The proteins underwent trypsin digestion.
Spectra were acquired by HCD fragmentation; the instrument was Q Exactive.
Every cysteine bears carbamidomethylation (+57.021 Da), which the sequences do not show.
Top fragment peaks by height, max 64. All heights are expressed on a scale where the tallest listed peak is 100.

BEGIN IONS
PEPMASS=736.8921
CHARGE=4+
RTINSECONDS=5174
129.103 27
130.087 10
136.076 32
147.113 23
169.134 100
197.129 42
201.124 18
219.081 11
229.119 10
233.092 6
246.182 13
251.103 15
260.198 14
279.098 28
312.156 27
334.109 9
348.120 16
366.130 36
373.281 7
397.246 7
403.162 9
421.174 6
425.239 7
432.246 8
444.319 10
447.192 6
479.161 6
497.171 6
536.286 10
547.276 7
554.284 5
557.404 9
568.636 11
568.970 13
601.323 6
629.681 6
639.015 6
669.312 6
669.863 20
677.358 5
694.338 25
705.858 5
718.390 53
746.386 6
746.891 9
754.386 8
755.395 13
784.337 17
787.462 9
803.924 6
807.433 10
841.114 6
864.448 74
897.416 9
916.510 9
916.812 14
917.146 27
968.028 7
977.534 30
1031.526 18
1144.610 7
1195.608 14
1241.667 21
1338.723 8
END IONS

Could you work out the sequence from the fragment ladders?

Converting the precursor at m/z 736.8921 (4+) to neutral mass gives 2943.539 Da.

Series: y; read from: C-terminus; start: water plus a proton (19.018):
y1 147.113: +128.095 = K
y2 260.198: +113.085 = L/I
y3 373.281: +113.083 = L/I
y4 444.319: +71.038 = A
y5 557.404: +113.085 = L/I
y7 787.462: +230.058 = a mass that would fit D + D
y8 916.510: +129.048 = E
y9 1031.526: +115.016 = D
y10 1144.610: +113.084 = L/I
y11 1241.667: +97.057 = P
y12 1338.723: +97.056 = P
MH+ - last y ion: 1605.82 = an unread stretch

In the b series, reading runs from the N-terminus and begins at a proton (1.007):
b2 197.129: +196.122 = tentatively P + V, order unknown
b3 312.156: +115.027 = D
b4 425.239: +113.083 = L/I
b5 554.284: +129.045 = E
b6 669.312: +115.028 = D
b7 784.337: +115.025 = D
b8 897.416: +113.079 = L/I

Between the cleavages of b 897.416 and y 1338.723, by the precursor mass: 709.41 = an unread stretch

These steps get as far as {196.122}DLEDDL{709.41}PPLDE{230.058}LALLK, leaving the gaps open. L stands for leucine or isoleucine, which have the same mass.

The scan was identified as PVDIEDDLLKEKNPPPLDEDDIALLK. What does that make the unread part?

The gap of 196.122 is PV, calculated 196.121.
The gap of 709.41 is LKEKNP, calculated 709.412.
The gap of 230.058 is DD, calculated 230.054.
Its calculated mass is 2943.533 Da, and the precursor gives 2943.539.

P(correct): 99%
Fragment assignments:
129.103,y1-H2O+
130.087,y1-NH3+
147.113,y1+
169.134,a2+
197.129,b2+
201.124,int DI-CO
229.119,int DI
260.198,y2+
312.156,b3+
373.281,y3+
397.246,a4+
425.239,b4+
444.319,y4+
536.286,b14+++
554.284,b5+
557.404,y5+
568.636,b15+++
568.970,b15+++ isotope
669.312,b6+
669.863,y12++
718.390,y13++
746.386,b13-H2O++
746.891,b13-H2O++ isotope
755.395,b13++
784.337,b7+
787.462,y7+
803.924,b14++
897.416,b8+
916.510,y8+
916.812,y24+++
917.146,y24+++ isotope
968.028,y17++
1031.526,y9+
1144.610,y10+
1241.667,y11+
1338.723,y12+